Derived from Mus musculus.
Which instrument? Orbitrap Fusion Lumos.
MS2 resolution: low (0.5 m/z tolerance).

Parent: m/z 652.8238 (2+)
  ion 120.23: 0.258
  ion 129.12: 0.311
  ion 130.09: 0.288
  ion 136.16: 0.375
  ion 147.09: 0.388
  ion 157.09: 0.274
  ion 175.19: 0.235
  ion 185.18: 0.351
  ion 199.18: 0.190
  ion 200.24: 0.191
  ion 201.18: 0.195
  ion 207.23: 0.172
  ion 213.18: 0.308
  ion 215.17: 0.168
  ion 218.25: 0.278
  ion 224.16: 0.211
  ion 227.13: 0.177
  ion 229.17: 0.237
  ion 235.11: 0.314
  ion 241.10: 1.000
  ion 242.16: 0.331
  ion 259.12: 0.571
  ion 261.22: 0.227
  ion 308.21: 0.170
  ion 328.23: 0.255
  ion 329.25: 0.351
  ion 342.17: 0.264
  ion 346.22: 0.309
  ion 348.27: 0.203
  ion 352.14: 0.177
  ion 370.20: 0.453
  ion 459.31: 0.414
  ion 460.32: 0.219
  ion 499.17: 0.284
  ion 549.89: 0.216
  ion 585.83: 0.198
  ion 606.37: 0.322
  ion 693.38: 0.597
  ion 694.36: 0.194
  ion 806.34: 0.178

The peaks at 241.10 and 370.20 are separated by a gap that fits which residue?
For a gap of 129.10, the match is glutamate (E), with residue mass 129.04.

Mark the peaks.
147.09: y1+
218.25: y2+
346.22: y3+
459.31: y4+
606.37: y5+
693.38: y6+
806.34: y7+
241.10: b2+
370.20: b3+
499.17: b4+
129.12: y1-H2O+
200.24: y2-H2O+
201.18: y2-NH3+
328.23: y3-H2O+
224.16: b2-NH3+
352.14: b3-H2O+
213.18: a2+
342.17: a3+
120.23: Imm-F
694.36: y6+ iso1

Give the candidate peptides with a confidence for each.
* [Ammonia-loss]-QEEELSFLQAK (99%)

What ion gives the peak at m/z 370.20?
m/z 370.20: b3+, the first 3 residues (QEE), charge 1+.

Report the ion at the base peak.
The m/z 241.10 peak is b2+, meaning the first 2 residues (QE), charge 1+.

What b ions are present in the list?
b2, b3 and b4.